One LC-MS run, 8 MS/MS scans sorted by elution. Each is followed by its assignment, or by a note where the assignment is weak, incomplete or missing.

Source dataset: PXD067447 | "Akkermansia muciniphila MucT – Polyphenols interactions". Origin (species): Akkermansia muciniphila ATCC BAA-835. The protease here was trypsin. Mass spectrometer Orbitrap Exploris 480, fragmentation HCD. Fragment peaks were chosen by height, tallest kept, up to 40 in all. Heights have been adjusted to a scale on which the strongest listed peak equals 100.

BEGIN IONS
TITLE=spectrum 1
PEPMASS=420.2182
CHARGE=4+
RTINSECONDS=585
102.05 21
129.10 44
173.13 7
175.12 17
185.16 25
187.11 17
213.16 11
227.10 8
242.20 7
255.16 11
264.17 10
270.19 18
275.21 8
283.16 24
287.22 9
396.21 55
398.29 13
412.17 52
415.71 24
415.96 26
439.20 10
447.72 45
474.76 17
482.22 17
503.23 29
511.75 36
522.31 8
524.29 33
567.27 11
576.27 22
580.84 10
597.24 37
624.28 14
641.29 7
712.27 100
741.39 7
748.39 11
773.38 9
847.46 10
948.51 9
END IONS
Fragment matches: 175.12: y(1) +R | 283.16: y(4)(2+) +AYR | 396.21: y(6)(2+) +PE | 447.72: y(7)(2+) +C | 511.75: y(8)(2+) +Q | 576.27: y(9)(2+) +E | 270.19: b(2) +RL | 398.29: b(3) +K | 264.17: b(4)(2+) +E | 439.20: y(7)-17(2+) | 503.23: y(8)-17(2+) | 567.27: y(9)-18(2+) | 255.16: b(4)-18(2+) | 242.20: a(2) | 415.71: parent-18(4+) | 415.96: parent-17(4+) | 227.10: int(PE) | 102.05: imm E
Proposed peptides:
1) RLKEEQCPEAYRR [99%]
Molecular formula: C70H116N24O22S; Explained intensity: 46%; Organism: Akkermansia muciniphila; Stretches of unproven order: R1-L2, P8-E9, A10-R12

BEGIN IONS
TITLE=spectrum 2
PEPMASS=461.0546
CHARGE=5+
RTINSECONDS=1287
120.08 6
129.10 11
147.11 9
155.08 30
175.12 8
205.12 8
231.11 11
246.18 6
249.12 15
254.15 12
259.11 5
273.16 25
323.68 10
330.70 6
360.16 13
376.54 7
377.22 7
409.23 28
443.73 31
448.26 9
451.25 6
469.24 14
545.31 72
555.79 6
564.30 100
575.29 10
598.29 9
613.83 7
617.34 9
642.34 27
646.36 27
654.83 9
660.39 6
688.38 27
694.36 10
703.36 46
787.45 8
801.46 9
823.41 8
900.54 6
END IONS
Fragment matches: 147.11: y(1) +K | 688.38: b(6) | 575.29: b(11)(2+) | 129.10: y(1)-18 | 120.08: imm F
Proposed peptides:
1) LPAKYDGFAVSYKHPAAVAPAK [60%]
Likely interfering peptide: EFTPAMVK [z=2] - 246.18: y(2) | 377.22: y(3) | 448.26: y(4) | 545.31: y(5) | 646.36: y(6)

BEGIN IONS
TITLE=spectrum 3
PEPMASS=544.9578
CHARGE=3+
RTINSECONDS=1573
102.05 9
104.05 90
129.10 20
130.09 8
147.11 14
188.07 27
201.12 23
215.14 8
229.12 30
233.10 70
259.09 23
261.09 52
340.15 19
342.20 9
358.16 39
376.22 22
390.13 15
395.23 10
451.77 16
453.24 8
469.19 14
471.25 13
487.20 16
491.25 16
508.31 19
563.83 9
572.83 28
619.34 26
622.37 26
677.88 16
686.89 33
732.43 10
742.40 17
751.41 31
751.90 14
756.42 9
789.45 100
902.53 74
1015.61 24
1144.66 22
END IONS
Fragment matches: 147.11: y(1) +K | 376.22: y(3) +TQ | 491.25: y(4) +D | 619.34: y(5) +K | 732.43: y(6) +I | 789.45: y(7) +G | 395.23: y(7)(2+) | 902.53: y(8) +I | 451.77: y(8)(2+) | 1015.61: y(9) +I | 508.31: y(9)(2+) | 1144.66: y(10) +E | 572.83: y(10)(2+) | 622.37: y(11)(2+) +V | 686.89: y(12)(2+) +E | 751.41: y(13)(2+) +E | 261.09: b(2) +ME | 390.13: b(3) +E | 129.10: y(1)-18 | 130.09: y(1)-17 | 563.83: y(10)-18(2+) | 677.88: y(12)-18(2+) | 742.40: y(13)-18(2+) | 233.10: a(2) | 201.12: int(EV-28) | 229.12: int(EV) | 259.09: int(EE) | 340.15: int(EEV-18) | 342.20: int(VEI) | 358.16: int(EEV) | 471.25: int(EVEI) | 487.20: int(EEVE) | 102.05: imm E | 104.05: imm M
Proposed peptides:
1) MEEVEIIGIKDTQK [99%]
Molecular formula: C70H121N17O25S; Explained intensity: 92%; Organism: Akkermansia muciniphila; Stretches of unproven order: T12-Q13

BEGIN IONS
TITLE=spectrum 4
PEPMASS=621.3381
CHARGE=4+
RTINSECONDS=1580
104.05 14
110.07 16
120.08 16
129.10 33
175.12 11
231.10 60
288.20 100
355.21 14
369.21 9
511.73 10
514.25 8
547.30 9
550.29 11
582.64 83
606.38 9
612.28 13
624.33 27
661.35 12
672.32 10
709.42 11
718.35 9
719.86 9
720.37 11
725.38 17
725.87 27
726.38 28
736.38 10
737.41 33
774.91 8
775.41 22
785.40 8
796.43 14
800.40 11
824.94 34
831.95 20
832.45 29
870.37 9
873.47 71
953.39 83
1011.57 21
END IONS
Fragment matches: 796.43: y(7) | 719.86: y(13)(2+) | 824.94: y(15)(2+) +PL | 550.29: y(15)(3+) | 873.47: y(16)(2+) +P | 582.64: y(16)(3+) | 624.33: b(5) | 737.41: b(6) +I | 369.21: b(6)(2+) | 129.10: y(1)-18 | 709.42: a(6) | 104.05: imm M | 110.07: imm H | 720.37: y(13)(2+) isotope
Proposed peptides:
1) MNKLHIPPLDEQAAKAALEHQK [60%]

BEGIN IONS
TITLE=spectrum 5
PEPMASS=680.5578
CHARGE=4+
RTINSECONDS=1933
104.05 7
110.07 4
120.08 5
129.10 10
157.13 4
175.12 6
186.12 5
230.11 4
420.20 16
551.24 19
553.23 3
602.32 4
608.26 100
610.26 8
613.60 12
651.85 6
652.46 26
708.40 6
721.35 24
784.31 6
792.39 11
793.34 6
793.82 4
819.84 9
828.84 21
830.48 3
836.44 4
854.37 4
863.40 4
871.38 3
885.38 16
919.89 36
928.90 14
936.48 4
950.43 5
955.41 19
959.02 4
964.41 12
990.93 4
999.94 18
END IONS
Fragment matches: 175.12: y(1) +R | 420.20: y(4) +CAA | 551.24: y(5) +M | 608.26: y(6) +G | 721.35: y(7) +L | 792.39: y(8) +A | 828.84: b(17)(2+) | 885.38: b(18)(2+) +L | 928.90: b(19)(2+) +S | 964.41: b(20)(2+) +A | 999.94: b(21)(2+) +A | 819.84: b(17)-18(2+) | 919.89: b(19)-18(2+) | 955.41: b(20)-18(2+) | 990.93: b(21)-18(2+) | 230.11: int(AGT) | 104.05: imm M | 110.07: imm H
Proposed peptides:
1) MSESPHDSYGAGHAGTALSAALGMCAAR [90%]
Molecular formula: C111H175N35O39S3; Explained intensity: 71%; Organism: Akkermansia muciniphila; Stretches of unproven order: M1-A17, C25-A27

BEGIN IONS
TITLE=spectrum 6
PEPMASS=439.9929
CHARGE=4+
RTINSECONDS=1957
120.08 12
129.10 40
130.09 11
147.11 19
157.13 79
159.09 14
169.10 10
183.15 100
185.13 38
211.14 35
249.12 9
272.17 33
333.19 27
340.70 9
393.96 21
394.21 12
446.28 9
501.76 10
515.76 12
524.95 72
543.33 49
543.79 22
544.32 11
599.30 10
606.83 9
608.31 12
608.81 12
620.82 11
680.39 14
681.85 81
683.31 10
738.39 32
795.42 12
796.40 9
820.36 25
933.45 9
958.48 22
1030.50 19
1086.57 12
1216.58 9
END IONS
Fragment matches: 147.11: y(1) +K | 333.19: y(2) +W | 446.28: y(3) +L | 543.33: y(4) +P | 272.17: y(4)(2+) | 680.39: y(5) +H | 340.70: y(5)(2+) | 795.42: y(6) +D | 958.48: y(7) +Y | 1086.57: y(8) +K | 543.79: y(8)(2+) | 608.31: y(9)(2+) +E | 681.85: y(10)(2+) +F | 738.39: y(11)(2+) +I | 524.95: y(12)(3+) +P | 393.96: y(12)(4+) | 185.13: b(2) +LA | 129.10: y(1)-18 | 130.09: y(1)-17 | 599.30: b(10)-17(2+) | 157.13: a(2) | 169.10: int(AP) | 183.15: int(PI-28) | 211.14: int(PI) | 120.08: imm F | 159.09: imm W | 394.21: y(12)(4+) isotope
Proposed peptides:
1) LAPIFEKYDHPLWK [99%]
Molecular formula: C87H125N19O20; Explained intensity: 84%; Organism: Akkermansia muciniphila; Stretches of unproven order: L1-A2

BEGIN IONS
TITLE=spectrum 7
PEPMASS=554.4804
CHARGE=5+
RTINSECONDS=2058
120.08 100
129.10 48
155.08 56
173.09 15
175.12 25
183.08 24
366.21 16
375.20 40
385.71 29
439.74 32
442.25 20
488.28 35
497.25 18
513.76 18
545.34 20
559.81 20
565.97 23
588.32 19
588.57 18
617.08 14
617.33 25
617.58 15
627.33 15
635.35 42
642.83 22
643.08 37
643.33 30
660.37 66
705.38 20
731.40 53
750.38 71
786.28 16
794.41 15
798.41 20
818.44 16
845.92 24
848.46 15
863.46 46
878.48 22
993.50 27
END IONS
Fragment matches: 175.12: y(1) +R | 545.34: y(4) +EIK | 660.37: y(5) +D | 731.40: y(6) +A | 366.21: y(6)(2+) | 878.48: y(7) +F | 439.74: y(7)(2+) | 993.50: y(8) +D | 497.25: y(8)(2+) | 627.33: y(10)(2+) +FL | 705.38: y(12)(2+) +GV | 848.46: y(15)(2+) +TGK | 565.97: y(15)(3+) | 183.08: b(2)-18 | 786.28: b(8)-18 | 173.09: a(2) | 120.08: imm F
Proposed peptides:
1) EACDDGRGVAVTGKGVFLDFADEIKR [90%]
Molecular formula: C119H190N34O40S; Explained intensity: 43%; Organism: Akkermansia muciniphila; Stretches of unproven order: E1-V11, T12-K14, G15-V16, F17-L18, E23-K25

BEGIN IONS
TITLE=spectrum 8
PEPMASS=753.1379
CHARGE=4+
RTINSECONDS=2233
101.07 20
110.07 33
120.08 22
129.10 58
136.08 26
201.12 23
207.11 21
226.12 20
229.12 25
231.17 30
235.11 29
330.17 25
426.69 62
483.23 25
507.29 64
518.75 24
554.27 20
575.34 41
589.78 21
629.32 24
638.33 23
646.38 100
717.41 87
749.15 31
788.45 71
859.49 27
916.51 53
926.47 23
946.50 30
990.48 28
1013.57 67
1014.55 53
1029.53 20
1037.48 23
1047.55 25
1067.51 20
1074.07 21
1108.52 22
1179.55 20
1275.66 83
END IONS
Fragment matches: 575.34: y(5) | 646.38: y(6) +A | 717.41: y(7) +A | 788.45: y(8) +A | 859.49: y(9) +A | 916.51: y(10) +G | 1013.57: y(11) +P | 507.29: y(11)(2+) | 629.32: y(13)(2+) +DE | 129.10: y(1)-18 | 426.69: b(8)-18(2+) | 483.23: b(9)-18(2+) | 1037.48: b(10)-17 | 518.75: b(10)-18(2+) | 1108.52: b(11)-17 | 554.27: b(11)-18(2+) | 1179.55: b(12)-17 | 589.78: b(12)-18(2+) | 990.48: b(19)-17(2+) | 1067.51: b(21)-17(2+) | 101.07: a(1) | 201.12: int(VT) | 226.12: int(PGA) | 229.12: int(LD) | 330.17: int(VET) | 110.07: imm H
Proposed peptides:
1) QSVASMHEIAAALDKVTDEPGAAAAVETVK [90%]
Molecular formula: C128H213N35O46S; Explained intensity: 70%; Organism: Akkermansia muciniphila; Stretches of unproven order: Q1-T17, D18-E19, V26-K30